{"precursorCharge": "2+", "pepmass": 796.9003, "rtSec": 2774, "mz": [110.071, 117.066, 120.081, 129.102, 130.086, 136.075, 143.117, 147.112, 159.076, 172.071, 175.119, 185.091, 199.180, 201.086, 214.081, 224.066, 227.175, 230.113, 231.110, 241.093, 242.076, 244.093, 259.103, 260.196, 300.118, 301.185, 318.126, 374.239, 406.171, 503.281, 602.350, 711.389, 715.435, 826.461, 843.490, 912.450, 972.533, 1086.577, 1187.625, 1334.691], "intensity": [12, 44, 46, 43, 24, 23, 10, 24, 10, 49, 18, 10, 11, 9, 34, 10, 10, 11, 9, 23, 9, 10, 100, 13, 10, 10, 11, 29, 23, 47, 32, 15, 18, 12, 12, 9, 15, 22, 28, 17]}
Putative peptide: (+57.02)-SNFTNEQLVENLK
Conf.: moderate, 70%
Could also be: anything else, very weak, 30%
Precursor neutral mass: 1591.786 Da
Peak labels: 147.112: y1+; 260.196: y2+; 374.239: y3+; 503.281: y4+; 602.350: y5+; 715.435: y6+; 843.490: y7+; 972.533: y8+; 1086.577: y9+; 1187.625: y10+; 1334.691: y11+; 259.103: b2+; 406.171: b3+; 129.102: y1-H2O+; 130.086: y1-NH3+; 826.461: y7-NH3+; 241.093: b2-H2O+; 242.076: b2-NH3+; 117.066: a1+; 231.110: a2+; 244.093: NE internal; 120.081: imm(F)

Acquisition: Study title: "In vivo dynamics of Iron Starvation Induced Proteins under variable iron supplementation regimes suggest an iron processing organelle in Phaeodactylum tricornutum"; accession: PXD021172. Organism(s): Phaeodactylum tricornutum. Sample details: material: cells. The proteins had been digested by trypsin. MS instrument: Q Exactive Plus.